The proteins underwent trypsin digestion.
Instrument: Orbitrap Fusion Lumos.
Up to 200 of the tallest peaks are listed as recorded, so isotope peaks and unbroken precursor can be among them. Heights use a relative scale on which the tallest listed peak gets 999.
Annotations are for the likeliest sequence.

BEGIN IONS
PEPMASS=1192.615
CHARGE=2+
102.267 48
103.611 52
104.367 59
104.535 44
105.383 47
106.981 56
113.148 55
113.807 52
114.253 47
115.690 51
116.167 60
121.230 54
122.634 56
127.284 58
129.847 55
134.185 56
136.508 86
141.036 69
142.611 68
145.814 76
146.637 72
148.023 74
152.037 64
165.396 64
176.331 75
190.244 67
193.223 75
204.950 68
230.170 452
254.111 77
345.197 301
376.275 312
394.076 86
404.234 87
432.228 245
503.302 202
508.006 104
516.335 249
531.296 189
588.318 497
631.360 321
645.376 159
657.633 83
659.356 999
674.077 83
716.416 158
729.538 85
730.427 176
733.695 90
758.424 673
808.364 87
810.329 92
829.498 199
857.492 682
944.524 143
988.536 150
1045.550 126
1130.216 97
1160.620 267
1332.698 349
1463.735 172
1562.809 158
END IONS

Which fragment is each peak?
cleaved tag at 230.170, b1 at 345.197, y1 at 376.275, a2 at 404.234, b2 at 432.228, a3 at 503.302, y3-CH4SO at 516.335, b3 at 531.296, b4 at 588.318, a5 at 631.360, y4-CH4SO at 645.376, b5 at 659.356, y5-CH4SO at 716.416, a6 at 730.427, b6 at 758.424, a7 at 829.498, b7 at 857.492, y7-CH4SO at 944.524, b8 at 988.536, b9 at 1045.550, parent-CH4SO(2+) at 1160.620, y11-CH4SO at 1332.698, y12-CH4SO at 1463.735, y13-CH4SO at 1562.809

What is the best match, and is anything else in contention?
[TMT6plex]-DSVGAVVMGPYADLAEGM[Oxidation]K[TMT6plex] 99%

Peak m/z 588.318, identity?
m/z 588.318: b4, the first 4 residues (DSVG), charge 1+.

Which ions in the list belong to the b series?
b1, b2, b3, b4, b5, b6, b7, b8 and b9.

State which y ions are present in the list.
y1.